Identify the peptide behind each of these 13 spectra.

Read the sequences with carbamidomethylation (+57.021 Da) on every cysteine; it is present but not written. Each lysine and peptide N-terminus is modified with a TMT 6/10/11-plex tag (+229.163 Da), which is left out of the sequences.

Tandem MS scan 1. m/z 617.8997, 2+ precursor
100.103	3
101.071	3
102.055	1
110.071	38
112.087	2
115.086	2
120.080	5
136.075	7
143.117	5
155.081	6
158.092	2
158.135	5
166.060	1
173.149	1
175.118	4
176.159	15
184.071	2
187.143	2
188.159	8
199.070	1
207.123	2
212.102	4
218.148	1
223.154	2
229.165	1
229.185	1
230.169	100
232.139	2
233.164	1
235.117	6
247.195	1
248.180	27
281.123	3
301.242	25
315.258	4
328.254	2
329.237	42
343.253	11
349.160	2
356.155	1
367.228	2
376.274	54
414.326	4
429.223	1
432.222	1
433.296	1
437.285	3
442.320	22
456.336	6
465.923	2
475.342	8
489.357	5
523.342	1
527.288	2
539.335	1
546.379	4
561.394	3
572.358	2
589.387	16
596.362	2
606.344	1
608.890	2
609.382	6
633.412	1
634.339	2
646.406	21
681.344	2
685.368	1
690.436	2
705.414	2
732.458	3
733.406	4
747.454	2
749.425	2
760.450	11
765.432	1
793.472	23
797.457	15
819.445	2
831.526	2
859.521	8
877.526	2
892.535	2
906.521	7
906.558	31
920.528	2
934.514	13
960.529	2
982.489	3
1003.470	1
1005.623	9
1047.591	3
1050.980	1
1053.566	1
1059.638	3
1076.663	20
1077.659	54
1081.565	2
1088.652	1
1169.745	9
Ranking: {"VLFGNVK": "99%"}
Error: -0.2 ppm
Explained intensity: 50%
Bonds covered: 6 of 6
Fragment matches: 230.169: whole tag, 376.274: y(1), 329.237: b(1), 906.558: y(6), 301.242: a(1), 793.472: y(5), 442.320: b(2), 646.406: b(4), 589.387: b(3), 760.450: b(5), 475.342: y(2), 859.521: b(6), 609.382: precursor-NH3²⁺, 120.080: immonium F, 414.326: a(2), 561.394: a(3), 732.458: a(5), 831.526: a(6), 608.890: precursor-H2O²⁺, 572.358: y(3)-NH3, 432.222: int. LFGN

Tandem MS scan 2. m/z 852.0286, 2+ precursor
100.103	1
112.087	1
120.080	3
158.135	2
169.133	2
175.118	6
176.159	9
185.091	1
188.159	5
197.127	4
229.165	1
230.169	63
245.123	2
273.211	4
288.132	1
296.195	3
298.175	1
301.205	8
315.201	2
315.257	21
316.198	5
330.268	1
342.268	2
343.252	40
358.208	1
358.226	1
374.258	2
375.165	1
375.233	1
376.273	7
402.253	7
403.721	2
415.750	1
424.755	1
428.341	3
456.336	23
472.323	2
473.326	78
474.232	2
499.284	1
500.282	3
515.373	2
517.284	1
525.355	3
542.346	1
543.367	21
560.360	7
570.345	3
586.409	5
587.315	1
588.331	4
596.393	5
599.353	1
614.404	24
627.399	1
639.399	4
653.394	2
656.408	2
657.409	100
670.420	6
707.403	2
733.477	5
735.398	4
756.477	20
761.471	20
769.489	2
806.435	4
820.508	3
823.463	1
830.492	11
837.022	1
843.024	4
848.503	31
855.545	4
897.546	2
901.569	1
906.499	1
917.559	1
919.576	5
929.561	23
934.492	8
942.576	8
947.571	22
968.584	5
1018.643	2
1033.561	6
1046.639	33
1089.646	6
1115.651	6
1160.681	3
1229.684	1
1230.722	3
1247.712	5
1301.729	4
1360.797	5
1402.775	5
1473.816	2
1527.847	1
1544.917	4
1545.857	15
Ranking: {"ILSAFSVVPSPK": "99%"}
Error: -0.5 ppm
Explained intensity: 78%
Bonds covered: 11 of 11
Fragment matches: 657.409: y(4), 473.326: y(2), 230.169: whole tag, 343.252: b(1), 1046.639: b(8), 848.503: b(6), 614.404: b(4), 456.336: b(2), 929.561: b(7)-H2O, 947.571: b(7), 543.367: b(3), 315.257: a(1), 756.477: y(5), 761.471: b(5), 830.492: b(6)-H2O, 942.576: y(7), 376.273: y(1), 560.360: y(3), 1089.646: y(8), 596.393: b(4)-H2O, 919.576: a(7), 733.477: a(5), 1247.712: y(10), 586.409: a(4), 1360.797: y(11), 843.024: precursor-H2O²⁺, 639.399: y(4)-H2O, 197.127: int. VP, 855.545: y(6), 296.195: int. VVP, 428.341: a(2), 525.355: b(3)-H2O, 1160.681: y(9), 820.508: a(6), 1230.722: b(10), 120.080: immonium F, 515.373: a(3), 1018.643: a(8), 169.133: int. VP-CO, 185.091: int. PS, 542.346: y(3)-H2O

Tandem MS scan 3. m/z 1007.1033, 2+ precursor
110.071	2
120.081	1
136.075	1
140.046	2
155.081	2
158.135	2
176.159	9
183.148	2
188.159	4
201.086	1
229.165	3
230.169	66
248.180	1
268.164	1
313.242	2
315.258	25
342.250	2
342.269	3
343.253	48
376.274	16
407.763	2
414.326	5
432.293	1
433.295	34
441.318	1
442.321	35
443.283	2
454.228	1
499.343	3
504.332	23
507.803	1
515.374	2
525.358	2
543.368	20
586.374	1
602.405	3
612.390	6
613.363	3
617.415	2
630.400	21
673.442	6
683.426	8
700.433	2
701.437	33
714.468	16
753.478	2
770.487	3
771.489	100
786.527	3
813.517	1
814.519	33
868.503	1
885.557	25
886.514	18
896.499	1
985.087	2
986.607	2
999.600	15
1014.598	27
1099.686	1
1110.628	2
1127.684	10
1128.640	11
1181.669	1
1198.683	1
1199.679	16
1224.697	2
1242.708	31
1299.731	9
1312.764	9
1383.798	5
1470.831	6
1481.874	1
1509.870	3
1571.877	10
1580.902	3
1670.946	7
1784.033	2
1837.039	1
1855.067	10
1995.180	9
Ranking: {"IVTSALAELDGPLAGK": "99%"}
Error: -0.1 ppm
Explained intensity: 90%
Bonds covered: 15 of 15
Fragment matches: 771.489: y(6), 230.169: whole tag, 343.253: b(1), 442.321: b(2), 433.295: y(2), 814.519: b(6), 701.437: b(5), 1242.708: b(10), 1014.598: b(8), 315.258: a(1), 885.557: b(7), 504.332: y(3), 630.400: b(4), 543.368: b(3), 886.514: y(7), 1199.679: y(10), 714.468: y(5), 376.274: y(1), 999.600: y(8), 1128.640: y(9), 1127.684: b(9), 1571.877: y(14), 1312.764: y(11), 1299.731: b(11), 683.426: b(5)-H2O, 1670.946: y(15), 612.390: b(4)-H2O, 673.442: a(5), 1470.831: y(13), 1383.798: y(12), 414.326: a(2), 786.527: a(6), 1509.870: b(13), 602.405: a(4), 1580.902: b(14), 986.607: a(8), 1110.628: y(9)-H2O, 525.358: b(3)-H2O, 617.415: y(4), 1224.697: b(10)-H2O, 515.374: a(3), 155.081: int. GP, 201.086: int. AE, 1481.874: a(13), 1181.669: y(10)-H2O, 868.503: y(7)-H2O, 1099.686: a(9), 268.164: int. GPL

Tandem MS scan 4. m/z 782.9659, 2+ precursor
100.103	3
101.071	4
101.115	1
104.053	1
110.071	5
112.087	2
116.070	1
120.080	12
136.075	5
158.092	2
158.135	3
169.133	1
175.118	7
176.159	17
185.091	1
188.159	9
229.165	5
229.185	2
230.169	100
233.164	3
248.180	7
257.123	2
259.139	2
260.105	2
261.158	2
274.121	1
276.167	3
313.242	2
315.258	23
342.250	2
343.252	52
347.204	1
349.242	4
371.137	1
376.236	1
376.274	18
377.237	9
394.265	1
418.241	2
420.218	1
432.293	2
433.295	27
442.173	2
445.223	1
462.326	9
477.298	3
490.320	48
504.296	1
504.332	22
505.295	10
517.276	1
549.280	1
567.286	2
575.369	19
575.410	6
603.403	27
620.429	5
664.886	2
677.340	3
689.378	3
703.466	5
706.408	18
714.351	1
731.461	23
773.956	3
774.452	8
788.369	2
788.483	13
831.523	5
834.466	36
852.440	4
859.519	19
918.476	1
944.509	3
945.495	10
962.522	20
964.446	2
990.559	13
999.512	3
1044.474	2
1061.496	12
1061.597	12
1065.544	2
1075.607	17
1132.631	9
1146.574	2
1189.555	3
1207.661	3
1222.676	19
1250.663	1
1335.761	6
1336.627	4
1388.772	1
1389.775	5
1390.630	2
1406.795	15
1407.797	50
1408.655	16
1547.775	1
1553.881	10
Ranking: {"LFLQGAMAAGK": "99%"}
Error: -2.6 ppm
Explained intensity: 68%
Bonds covered: 10 of 10
Fragment matches: 230.169: whole tag, 343.252: b(1), 490.320: b(2), 834.466: y(7), 433.295: y(2), 603.403: b(3), 731.461: b(4), 315.258: a(1), 504.332: y(3), 962.522: y(8), 575.369: y(4), 859.519: b(6), 1222.676: y(10), 706.408: y(5), 376.274: y(1), 1075.607: y(9), 990.559: b(7), 788.483: b(5), 120.080: immonium F, 1061.597: b(8), 945.495: y(8)-NH3, 1132.631: b(9), 462.326: a(2), 774.452: precursor-NH3²⁺, 575.410: a(3), 703.466: a(4), 831.523: a(6), 101.071: immonium Q, 689.378: y(5)-NH3, 233.164: int. FL-CO, 773.956: precursor-H2O²⁺, 257.123: int. QGA, 261.158: int. FL, 260.105: int. GAM, 104.053: immonium M, 274.121: int. AMA

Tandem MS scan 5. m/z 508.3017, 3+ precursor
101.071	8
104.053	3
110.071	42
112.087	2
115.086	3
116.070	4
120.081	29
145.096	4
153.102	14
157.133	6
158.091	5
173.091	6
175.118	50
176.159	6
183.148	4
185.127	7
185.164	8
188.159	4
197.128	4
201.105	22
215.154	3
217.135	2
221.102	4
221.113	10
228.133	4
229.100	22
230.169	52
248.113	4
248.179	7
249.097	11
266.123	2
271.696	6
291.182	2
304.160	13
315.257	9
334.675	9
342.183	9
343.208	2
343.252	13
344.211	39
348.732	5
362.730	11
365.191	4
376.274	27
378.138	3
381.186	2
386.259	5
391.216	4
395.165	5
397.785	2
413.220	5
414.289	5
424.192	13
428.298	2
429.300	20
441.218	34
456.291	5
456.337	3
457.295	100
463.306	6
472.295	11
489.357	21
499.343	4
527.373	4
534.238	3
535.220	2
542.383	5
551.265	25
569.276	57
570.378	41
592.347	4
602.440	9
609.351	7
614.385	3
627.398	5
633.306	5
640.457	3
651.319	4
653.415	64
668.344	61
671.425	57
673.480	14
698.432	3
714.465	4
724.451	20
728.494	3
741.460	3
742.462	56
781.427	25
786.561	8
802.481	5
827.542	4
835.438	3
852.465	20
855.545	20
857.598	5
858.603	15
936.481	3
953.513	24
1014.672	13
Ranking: {"NLITALVQHER": "99%"}
Error: +0.2 ppm
Explained intensity: 68%
Bonds covered: 10 of 10
Fragment matches: 457.295: b(2), 653.415: b(4)-H2O, 668.344: y(5), 569.276: y(4), 671.425: b(4), 742.462: b(5), 230.169: whole tag, 175.118: y(1), 110.071: immonium H, 570.378: b(3), 344.211: b(1), 441.218: y(3), 551.265: y(4)-H2O, 781.427: y(6), 953.513: y(8), 429.300: a(2), 852.465: y(7), 724.451: b(5)-H2O, 855.545: b(6), 304.160: y(2), 424.192: y(3)-NH3, 221.113: y(3)²⁺, 334.675: y(5)²⁺, 101.071: immonium Q, 185.127: int. AL, 157.133: int. AL-CO, 173.091: int. TA, 158.091: y(1)-NH3, 395.165: int. QHE, 542.383: a(3), 145.096: int. TA-CO, 651.319: y(5)-NH3, 228.133: int. VQ, 714.465: a(5), 365.191: int. VQH, 391.216: y(6)²⁺, 835.438: y(7)-NH3, 936.481: y(8)-NH3, 266.123: int. QH, 112.087: immonium R-NH3

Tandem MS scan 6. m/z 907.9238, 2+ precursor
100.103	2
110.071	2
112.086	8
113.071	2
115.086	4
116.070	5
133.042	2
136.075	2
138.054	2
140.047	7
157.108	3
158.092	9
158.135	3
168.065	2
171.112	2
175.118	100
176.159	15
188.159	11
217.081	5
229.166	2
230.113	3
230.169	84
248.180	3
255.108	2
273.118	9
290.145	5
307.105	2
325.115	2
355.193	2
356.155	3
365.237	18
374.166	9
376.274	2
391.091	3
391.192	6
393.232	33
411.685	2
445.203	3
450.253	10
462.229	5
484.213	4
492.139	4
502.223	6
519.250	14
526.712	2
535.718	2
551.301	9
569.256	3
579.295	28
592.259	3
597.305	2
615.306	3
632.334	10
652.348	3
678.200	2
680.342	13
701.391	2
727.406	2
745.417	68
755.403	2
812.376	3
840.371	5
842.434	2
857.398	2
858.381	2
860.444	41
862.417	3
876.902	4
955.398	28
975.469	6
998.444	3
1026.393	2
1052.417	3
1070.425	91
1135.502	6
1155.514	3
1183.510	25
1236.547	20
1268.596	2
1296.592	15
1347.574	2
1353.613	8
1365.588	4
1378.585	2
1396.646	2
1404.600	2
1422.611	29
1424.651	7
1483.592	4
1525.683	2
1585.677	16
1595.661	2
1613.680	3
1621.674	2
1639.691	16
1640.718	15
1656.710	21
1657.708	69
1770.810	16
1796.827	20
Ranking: {"YGETCDDILGATDR": "99%"}
Error: -1.4 ppm
Explained intensity: 74%
Bonds covered: 13 of 13
Fragment matches: 175.118: y(1), 1070.425: b(7), 230.169: whole tag, 745.417: y(7), 860.444: y(8), 393.232: b(1), 1422.611: y(13), 955.398: b(6), 579.295: b(3), 1183.510: b(8), 1236.547: y(11), 365.237: a(1), 1296.592: b(9), 1640.718: b(13), 519.250: y(5), 680.342: b(4), 450.253: b(2), 632.334: y(6), 158.092: y(1)-NH3, 551.301: a(3), 273.118: y(2)-NH3, 374.166: y(3)-NH3, 1353.613: b(10), 112.086: immonium R-NH3, 1424.651: b(11), 975.469: y(9), 1135.502: y(10), 502.223: y(5)-NH3, 391.192: y(3), 290.145: y(2), 462.229: y(4), 840.371: b(5), 217.081: int. TD, 1365.588: y(12), 492.139: int. TCDD, 652.348: a(4), 615.306: y(6)-NH3, 391.091: int. CDD, 157.108: y(1)-H2O, 230.113: int. GAT, 445.203: y(4)-NH3, 812.376: a(5), 1052.417: b(7)-H2O, 1155.514: a(8), 1268.596: a(9), 171.112: int. LG, 133.042: immonium C(cam), 842.434: y(8)-H2O, 1396.646: a(11), 1404.600: y(13)-H2O, 1347.574: y(12)-H2O, 136.075: immonium Y, 727.406: y(7)-H2O

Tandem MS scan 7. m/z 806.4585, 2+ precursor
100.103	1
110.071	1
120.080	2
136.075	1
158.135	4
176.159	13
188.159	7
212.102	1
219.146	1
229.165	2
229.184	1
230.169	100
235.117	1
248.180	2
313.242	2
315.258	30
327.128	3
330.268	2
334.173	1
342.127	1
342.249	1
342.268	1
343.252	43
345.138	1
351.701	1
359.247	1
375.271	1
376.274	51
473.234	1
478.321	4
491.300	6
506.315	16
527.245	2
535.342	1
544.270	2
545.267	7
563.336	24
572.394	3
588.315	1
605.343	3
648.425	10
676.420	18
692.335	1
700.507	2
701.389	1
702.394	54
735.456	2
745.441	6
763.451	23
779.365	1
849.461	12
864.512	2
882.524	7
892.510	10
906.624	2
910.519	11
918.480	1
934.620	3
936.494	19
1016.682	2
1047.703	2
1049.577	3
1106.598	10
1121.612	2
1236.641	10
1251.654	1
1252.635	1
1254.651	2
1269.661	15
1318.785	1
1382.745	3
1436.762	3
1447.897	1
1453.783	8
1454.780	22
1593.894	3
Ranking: {"IYGISFPNDK": "99%"}
Error: -3.1 ppm
Explained intensity: 81%
Bonds covered: 9 of 9
Fragment matches: 230.169: whole tag, 702.394: y(4), 376.274: y(1), 343.252: b(1), 315.258: a(1), 563.336: b(3), 763.451: b(5), 936.494: y(6), 676.420: b(4), 506.315: b(2), 1269.661: y(9), 849.461: y(5), 910.519: b(6), 1106.598: y(8), 1236.641: b(9), 892.510: b(6)-H2O, 648.425: a(4), 882.524: a(6), 491.300: y(2), 745.441: b(5)-H2O, 478.321: a(2), 605.343: y(3), 1049.577: y(7), 327.128: int. PND, 735.456: a(5), 120.080: immonium F, 1121.612: b(8), 136.075: immonium Y, 1252.635: y(9)-NH3, 918.480: y(6)-H2O, 334.173: int. YGI, 535.342: a(3), 1251.654: y(9)-H2O, 212.102: int. PN, 588.315: y(3)-NH3, 359.247: y(1)-NH3

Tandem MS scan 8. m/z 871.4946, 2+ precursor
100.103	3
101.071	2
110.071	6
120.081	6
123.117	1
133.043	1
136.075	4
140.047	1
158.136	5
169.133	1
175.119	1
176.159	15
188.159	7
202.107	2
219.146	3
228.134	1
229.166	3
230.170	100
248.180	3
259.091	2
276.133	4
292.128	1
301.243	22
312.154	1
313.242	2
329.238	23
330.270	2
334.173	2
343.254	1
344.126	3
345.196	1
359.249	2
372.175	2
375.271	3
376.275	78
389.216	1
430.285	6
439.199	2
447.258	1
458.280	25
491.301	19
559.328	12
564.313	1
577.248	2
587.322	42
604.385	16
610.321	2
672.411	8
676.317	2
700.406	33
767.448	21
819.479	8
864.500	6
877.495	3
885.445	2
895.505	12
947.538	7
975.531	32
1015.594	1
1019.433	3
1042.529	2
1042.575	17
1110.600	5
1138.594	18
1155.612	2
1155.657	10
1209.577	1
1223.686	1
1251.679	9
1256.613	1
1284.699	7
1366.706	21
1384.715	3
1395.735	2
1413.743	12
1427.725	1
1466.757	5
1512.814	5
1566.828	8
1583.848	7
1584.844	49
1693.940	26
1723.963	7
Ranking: {"VEELFQYLDK": "99%"}
Error: +2.4 ppm
Explained intensity: 73%
Bonds covered: 9 of 9
Fragment matches: 230.170: whole tag, 376.275: y(1), 587.322: b(3), 700.406: b(4), 975.531: b(6), 458.280: b(2), 329.238: b(1), 301.243: a(1), 1366.706: b(9), 767.448: y(4), 491.301: y(2), 1138.594: b(7), 1042.575: y(6), 604.385: y(3), 895.505: y(5), 1413.743: y(9), 559.328: a(3), 1155.657: y(7), 1251.679: b(8), 672.411: a(4), 1284.699: y(8), 947.538: a(6), 120.081: immonium F, 430.285: a(2), 1110.600: a(7), 276.133: int. FQ, 136.075: immonium Y, 877.495: y(5)-H2O, 1395.735: y(9)-H2O, 359.249: y(1)-NH3, 259.091: int. EE, 372.175: int. EEL, 101.071: immonium Q, 439.199: int. FQY, 389.216: int. LFQ, 1223.686: a(8), 292.128: int. QY

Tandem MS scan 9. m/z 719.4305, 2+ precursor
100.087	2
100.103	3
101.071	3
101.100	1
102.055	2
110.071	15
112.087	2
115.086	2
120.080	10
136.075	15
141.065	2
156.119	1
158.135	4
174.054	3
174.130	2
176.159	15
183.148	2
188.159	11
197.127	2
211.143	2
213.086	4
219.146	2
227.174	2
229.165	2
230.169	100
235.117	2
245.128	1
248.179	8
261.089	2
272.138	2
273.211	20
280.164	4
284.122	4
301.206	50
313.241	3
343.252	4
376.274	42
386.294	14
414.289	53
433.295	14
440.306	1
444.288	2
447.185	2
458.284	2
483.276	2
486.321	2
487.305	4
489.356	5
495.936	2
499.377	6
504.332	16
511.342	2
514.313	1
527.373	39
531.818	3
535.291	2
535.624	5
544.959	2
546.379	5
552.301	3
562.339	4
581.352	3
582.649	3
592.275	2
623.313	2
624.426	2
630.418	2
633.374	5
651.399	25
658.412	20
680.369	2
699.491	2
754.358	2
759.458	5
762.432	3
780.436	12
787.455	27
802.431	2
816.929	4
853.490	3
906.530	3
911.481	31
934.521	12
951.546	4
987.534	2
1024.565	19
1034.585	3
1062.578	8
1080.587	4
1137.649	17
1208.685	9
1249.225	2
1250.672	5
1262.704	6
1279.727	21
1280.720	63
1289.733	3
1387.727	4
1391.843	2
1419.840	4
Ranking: {"ALIMEFQK": "99%"}
Error: -0.2 ppm
Explained intensity: 62%
Bonds covered: 7 of 7
Fragment matches: 230.169: whole tag, 414.289: b(2), 301.206: b(1), 376.274: y(1), 527.373: b(3), 911.481: y(5), 787.455: b(5), 651.399: y(3), 658.412: b(4), 273.211: a(1), 1024.565: y(6), 1137.649: y(7), 504.332: y(2), 386.294: a(2), 780.436: y(4), 934.521: b(6), 120.080: immonium F, 1062.578: b(7), 499.377: a(3), 759.458: a(5), 487.305: y(2)-NH3, 906.530: a(6), 762.432: y(4)-H2O, 1034.585: a(7), 101.071: immonium Q, 261.089: int. ME, 102.055: immonium E, 227.174: int. LI, 630.418: a(4), 486.321: y(2)-H2O

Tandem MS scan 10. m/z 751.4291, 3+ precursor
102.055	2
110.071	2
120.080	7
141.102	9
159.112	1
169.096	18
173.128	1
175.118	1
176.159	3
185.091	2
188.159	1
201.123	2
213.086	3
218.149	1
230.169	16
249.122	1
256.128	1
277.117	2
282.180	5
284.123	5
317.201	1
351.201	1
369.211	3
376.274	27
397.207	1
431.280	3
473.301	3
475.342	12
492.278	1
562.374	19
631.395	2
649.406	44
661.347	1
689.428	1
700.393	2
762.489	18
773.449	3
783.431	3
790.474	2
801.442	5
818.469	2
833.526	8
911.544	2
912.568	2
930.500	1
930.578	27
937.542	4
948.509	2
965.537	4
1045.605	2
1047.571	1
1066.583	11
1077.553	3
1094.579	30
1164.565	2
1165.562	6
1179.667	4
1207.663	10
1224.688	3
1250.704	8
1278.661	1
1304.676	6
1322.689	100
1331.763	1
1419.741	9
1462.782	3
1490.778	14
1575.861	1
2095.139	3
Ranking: {"SRPFTFELDPALSSVK": "99%"}
Error: +1.6 ppm
Explained intensity: 89%
Bonds covered: 13 of 15
Fragment matches: 1322.689: b(9), 649.406: y(4), 1094.579: b(7), 376.274: y(1), 930.578: y(7), 562.374: y(3), 169.096: int. PA, 762.489: y(5), 230.169: whole tag, 1490.778: b(11), 475.342: y(2), 1066.583: a(7), 1207.663: b(8), 1419.741: b(10), 141.102: int. PA-CO, 833.526: y(6), 120.080: immonium F, 1304.676: b(9)-H2O, 801.442: b(5)-NH3, 284.123: int. DPA, 282.180: int. PAL, 1179.667: a(8), 937.542: a(6), 965.537: b(6), 1462.782: a(11), 473.301: b(2), 213.086: int. DP, 1077.553: b(7)-NH3, 369.211: int. PALS, 631.395: y(4)-H2O, 818.469: b(5), 1045.605: y(8), 201.123: int. LS, 790.474: a(5), 277.117: int. FE, 102.055: immonium E, 912.568: y(7)-H2O, 185.091: int. DP-CO, 700.393: b(4)-NH3, 948.509: b(6)-NH3, 397.207: int. LDPA, 249.122: int. FT, 317.201: b(1), 173.128: int. LS-CO

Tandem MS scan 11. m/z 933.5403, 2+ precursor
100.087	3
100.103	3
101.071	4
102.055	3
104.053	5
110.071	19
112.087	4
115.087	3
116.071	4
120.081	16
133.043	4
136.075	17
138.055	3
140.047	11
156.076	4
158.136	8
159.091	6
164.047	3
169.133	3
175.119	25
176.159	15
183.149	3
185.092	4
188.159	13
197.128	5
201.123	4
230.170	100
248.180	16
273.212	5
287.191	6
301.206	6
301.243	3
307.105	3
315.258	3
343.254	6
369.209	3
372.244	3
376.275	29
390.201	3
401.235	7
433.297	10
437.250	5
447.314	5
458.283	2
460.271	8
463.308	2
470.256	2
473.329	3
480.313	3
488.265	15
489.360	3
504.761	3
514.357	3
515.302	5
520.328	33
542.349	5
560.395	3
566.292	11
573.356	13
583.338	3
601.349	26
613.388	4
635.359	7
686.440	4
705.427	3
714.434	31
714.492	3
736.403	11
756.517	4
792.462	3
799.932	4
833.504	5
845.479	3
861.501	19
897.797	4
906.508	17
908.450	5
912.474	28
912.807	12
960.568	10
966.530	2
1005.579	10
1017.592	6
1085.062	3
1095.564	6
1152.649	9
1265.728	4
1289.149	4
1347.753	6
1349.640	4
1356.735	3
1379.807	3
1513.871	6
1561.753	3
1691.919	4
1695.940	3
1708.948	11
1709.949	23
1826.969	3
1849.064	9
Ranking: {"GNSLLFVGLTDSGK": "99%"}
Error: -0.2 ppm
Explained intensity: 47%
Bonds covered: 13 of 13
Fragment matches: 230.170: whole tag, 520.328: y(3), 714.434: b(5), 376.275: y(1), 601.349: b(4), 861.501: b(6), 906.508: y(7), 120.081: immonium F, 488.265: b(3), 573.356: a(4), 736.403: y(5), 960.568: b(7), 433.297: y(2), 1005.579: y(8), 1152.649: y(9), 460.271: a(3), 401.235: b(2), 635.359: y(4), 1017.592: b(8), 287.191: b(1), 833.504: a(6), 1265.728: y(10), 686.440: a(5), 583.338: b(4)-H2O, 470.256: b(3)-H2O

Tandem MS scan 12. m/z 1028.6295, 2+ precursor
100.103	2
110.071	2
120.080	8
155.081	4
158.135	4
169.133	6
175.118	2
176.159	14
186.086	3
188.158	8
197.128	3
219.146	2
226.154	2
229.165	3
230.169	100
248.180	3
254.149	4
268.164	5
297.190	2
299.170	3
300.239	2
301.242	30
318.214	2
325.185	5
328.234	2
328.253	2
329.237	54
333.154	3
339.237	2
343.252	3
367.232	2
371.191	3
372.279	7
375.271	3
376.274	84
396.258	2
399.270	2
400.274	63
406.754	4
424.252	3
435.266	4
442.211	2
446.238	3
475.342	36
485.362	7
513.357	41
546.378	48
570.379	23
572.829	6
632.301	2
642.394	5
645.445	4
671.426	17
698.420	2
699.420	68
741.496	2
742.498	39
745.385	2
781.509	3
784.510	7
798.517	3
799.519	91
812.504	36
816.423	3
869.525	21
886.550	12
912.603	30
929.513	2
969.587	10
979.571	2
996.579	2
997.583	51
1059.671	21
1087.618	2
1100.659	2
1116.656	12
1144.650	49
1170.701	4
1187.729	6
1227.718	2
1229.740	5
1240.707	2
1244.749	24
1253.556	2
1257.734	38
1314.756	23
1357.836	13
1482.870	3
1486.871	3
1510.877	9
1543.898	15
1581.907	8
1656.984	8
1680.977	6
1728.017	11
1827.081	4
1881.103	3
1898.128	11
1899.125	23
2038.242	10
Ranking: {"VALGELGQFIGPVAVK": "99%"}
Error: -2.6 ppm
Explained intensity: 87%
Bonds covered: 15 of 15
Fragment matches: 230.169: whole tag, 799.519: y(6), 376.274: y(1), 699.420: b(5), 400.274: b(2), 329.237: b(1), 997.583: b(8), 1144.650: b(9), 546.378: y(3), 513.357: b(3), 742.498: y(5), 1257.734: b(10), 475.342: y(2), 812.504: b(6), 912.603: y(7), 301.242: a(1), 1244.749: y(10), 1314.756: b(11), 570.379: b(4), 869.525: b(7), 1059.671: y(8), 671.426: a(5), 1543.898: y(13), 1357.836: y(11), 1116.656: a(9), 1728.017: y(15), 969.587: a(8), 1510.877: b(13), 1656.984: y(14), 120.080: immonium F, 1581.907: b(14), 485.362: a(3), 784.510: a(6), 372.279: a(2), 1187.729: y(9), 1680.977: b(15), 169.133: int. PV-CO, 268.164: int. IGP, 325.185: int. GPVA, 1229.740: a(10), 254.149: int. GPV, 1170.701: y(9)-NH3, 155.081: int. GP, 645.445: y(4), 299.170: int. LGQ, 186.086: int. GQ, 1486.871: y(12), 333.154: int. GQF, 371.191: int. ALGE, 197.128: int. PV, 446.238: int. LGQF, 367.232: int. IGPV, 1227.718: y(10)-NH3, 1240.707: b(10)-NH3, 979.571: b(8)-H2O

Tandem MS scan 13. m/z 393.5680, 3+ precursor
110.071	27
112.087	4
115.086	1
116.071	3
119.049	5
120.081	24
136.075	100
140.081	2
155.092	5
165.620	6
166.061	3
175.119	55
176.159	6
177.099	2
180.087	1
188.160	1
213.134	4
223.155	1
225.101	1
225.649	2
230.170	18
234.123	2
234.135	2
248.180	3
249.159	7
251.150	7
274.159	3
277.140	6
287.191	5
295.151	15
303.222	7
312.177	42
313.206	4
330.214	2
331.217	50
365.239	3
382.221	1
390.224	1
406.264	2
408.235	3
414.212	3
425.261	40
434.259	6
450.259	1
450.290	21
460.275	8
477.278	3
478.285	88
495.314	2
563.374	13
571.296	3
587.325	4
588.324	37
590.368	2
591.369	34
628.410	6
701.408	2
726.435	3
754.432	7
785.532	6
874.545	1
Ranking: {"TFIYIHR": "99%"}
Error: +0.9 ppm
Explained intensity: 85%
Bonds covered: 6 of 6
Fragment matches: 136.075: immonium Y, 478.285: b(2), 175.119: y(1), 331.217: b(1), 312.177: y(2), 425.261: y(3), 588.324: y(4), 591.369: b(3), 110.071: immonium H, 120.081: immonium F, 450.290: a(2), 230.170: whole tag, 295.151: y(2)-NH3, 563.374: a(3), 460.275: b(2)-H2O, 251.150: int. IH, 303.222: a(1), 754.432: b(4), 112.087: immonium R-NH3, 213.134: y(3)²⁺, 414.212: int. YIH, 408.235: y(3)-NH3, 571.296: y(4)-NH3, 726.435: a(4), 701.408: y(5), 223.155: int. IH-CO

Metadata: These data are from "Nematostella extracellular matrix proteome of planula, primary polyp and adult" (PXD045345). Sample: Nematostella vectensis. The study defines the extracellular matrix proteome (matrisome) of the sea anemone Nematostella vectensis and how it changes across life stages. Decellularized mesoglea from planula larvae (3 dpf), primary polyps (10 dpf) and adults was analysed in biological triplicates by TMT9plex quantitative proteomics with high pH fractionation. Mesoglea decellularized with N-lauryl-sarcosinate and water washes; proteins solubilized in 1 M DTT at 90 °C, TCA precipitated, SP3 trypsin digestion, TMT10plex labelling pooled as TMT9plex, offline high pH RP fractionation, LC-MS/MS on Q Exactive. The protease here was trypsin. MS used: Q Exactive.